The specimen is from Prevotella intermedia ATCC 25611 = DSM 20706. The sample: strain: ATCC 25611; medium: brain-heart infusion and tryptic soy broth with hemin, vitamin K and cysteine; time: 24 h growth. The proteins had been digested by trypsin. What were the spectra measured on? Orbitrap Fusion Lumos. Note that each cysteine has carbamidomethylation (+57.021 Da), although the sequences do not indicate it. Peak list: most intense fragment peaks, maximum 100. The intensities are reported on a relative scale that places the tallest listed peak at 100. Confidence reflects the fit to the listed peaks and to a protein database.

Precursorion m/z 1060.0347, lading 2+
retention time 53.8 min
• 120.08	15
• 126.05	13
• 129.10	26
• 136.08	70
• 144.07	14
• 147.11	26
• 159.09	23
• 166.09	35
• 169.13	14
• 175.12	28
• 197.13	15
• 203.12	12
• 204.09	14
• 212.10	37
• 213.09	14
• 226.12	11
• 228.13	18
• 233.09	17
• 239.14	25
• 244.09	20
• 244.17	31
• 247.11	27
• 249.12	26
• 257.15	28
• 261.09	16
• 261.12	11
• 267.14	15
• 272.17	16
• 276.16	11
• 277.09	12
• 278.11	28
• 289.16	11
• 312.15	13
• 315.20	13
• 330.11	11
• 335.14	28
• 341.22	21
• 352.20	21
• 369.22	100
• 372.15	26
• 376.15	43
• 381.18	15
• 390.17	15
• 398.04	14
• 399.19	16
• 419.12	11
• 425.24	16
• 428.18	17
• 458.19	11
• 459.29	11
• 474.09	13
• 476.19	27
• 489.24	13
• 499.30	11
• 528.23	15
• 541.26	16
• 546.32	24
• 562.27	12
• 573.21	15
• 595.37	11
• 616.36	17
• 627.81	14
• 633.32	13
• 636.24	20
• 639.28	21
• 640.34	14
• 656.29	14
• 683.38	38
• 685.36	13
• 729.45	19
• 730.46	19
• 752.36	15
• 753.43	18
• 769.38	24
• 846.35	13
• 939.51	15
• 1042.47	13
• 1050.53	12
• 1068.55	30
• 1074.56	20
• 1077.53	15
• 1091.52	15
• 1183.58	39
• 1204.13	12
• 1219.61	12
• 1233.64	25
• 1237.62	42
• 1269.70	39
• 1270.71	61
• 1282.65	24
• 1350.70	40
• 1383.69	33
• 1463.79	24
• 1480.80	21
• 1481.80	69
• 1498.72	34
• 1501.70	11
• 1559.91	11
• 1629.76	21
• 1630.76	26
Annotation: 147.11 is y1, 459.29 is y5, 546.32 is y6, 683.38 is y7, 1074.56 is y10, 1237.62 is y11, 1350.70 is y12, 1463.79 is y13, 399.19 is b3, 528.23 is b4, 656.29 is b5, 769.38 is b6, 129.10 is y1-H2O, 1219.61 is y11-H2O, 267.14 is b2-H2O, 381.18 is b3-H2O, 144.07 is a1, 257.15 is a2, 372.15 is NEQ internal, 136.08 is imm(Y)
Proposed sequence: [Acetyl]-EINEQIIYDYIHSGAAIK
How sure: probable
Mods: acetylation on the N-terminus; Elemental formula: C96H147N23O31; Calculated monoisotopic mass: 2118.0633 Da; Backbone bonds with an ion: 10 of 17; Protein: UDP-glucose 4-epimerase (galE, A0A2D3LLG2); Species: Prevotella intermedia; Precursor neutral mass: 2118.055 Da; Order taken from the database: E1-N3, D9-I11, G14-I17